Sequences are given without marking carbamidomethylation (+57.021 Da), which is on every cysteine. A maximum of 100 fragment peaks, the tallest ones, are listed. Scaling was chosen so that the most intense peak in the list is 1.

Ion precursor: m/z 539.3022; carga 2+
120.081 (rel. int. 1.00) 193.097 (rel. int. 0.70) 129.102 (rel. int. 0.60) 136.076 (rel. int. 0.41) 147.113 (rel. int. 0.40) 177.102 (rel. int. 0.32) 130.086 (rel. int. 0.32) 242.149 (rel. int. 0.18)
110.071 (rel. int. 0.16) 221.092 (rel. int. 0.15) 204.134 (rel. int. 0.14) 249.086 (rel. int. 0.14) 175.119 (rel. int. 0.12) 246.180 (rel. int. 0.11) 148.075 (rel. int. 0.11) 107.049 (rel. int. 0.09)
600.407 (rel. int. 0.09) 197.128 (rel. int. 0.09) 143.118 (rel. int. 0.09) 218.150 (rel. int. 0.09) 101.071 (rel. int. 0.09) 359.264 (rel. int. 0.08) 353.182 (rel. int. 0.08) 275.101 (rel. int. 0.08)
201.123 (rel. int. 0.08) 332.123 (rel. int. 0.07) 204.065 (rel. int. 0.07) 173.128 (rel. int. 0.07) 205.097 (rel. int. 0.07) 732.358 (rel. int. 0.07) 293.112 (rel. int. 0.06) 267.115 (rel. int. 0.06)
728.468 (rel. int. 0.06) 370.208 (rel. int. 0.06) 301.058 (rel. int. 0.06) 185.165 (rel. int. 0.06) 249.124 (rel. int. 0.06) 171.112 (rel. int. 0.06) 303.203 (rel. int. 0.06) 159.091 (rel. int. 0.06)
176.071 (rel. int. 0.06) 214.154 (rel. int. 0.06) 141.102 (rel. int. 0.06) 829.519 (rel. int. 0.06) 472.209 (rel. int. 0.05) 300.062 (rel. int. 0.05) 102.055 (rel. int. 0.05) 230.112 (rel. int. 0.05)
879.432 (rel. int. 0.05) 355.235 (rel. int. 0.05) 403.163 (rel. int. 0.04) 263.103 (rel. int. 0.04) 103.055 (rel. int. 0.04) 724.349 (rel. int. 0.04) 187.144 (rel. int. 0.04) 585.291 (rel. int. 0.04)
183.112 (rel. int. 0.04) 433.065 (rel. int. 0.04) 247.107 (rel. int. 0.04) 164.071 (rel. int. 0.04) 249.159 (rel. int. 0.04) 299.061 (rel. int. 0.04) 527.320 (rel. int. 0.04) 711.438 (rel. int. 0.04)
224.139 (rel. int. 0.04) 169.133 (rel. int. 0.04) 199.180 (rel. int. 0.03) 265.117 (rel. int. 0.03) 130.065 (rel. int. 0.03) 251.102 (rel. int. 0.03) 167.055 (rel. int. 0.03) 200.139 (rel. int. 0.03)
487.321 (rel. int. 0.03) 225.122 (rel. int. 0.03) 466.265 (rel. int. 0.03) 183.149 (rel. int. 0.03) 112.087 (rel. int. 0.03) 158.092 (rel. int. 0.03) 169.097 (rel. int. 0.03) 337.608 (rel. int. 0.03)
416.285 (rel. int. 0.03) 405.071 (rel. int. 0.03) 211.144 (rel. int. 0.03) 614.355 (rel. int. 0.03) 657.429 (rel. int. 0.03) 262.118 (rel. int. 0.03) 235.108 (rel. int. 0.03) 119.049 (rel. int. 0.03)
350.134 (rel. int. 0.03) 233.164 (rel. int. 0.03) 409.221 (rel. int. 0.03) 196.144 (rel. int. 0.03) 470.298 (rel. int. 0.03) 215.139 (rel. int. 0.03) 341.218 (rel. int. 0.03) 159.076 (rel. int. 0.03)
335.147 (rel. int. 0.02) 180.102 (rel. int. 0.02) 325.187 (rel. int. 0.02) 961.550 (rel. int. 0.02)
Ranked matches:
* DFSAGLIIGGK - 99%
Elemental formula: C49H80N12O15
Calculated mass: 1076.5866 Da
Precursor error: +3.0 ppm
Share of listed intensity explained: 36%
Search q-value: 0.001
Protein match: Probable ATP-dependent RNA helicase DDX10 (Ddx10, Q80Y44)
Position in protein: 169-179
Order taken from the database: D1-F2, I7-G9
Ion assignments: 147.113 is y1, 204.134 is y2, 487.321 is y5, 600.407 is y6, 657.429 is y7, 728.468 is y8, 263.103 is b2, 350.134 is b3, 129.102 is y1-H2O, 130.086 is y1-NH3, 470.298 is y5-NH3, 711.438 is y8-NH3, 332.123 is b3-H2O, 403.163 is b4-H2O, 235.108 is a2, 242.149 is int AGL, 341.218 is int IIGG, 355.235 is int AGLI, 120.081 is immonium F

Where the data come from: The proteins were cleaved with trypsin. MS/MS on Q Exactive HF, fragmentation by HCD.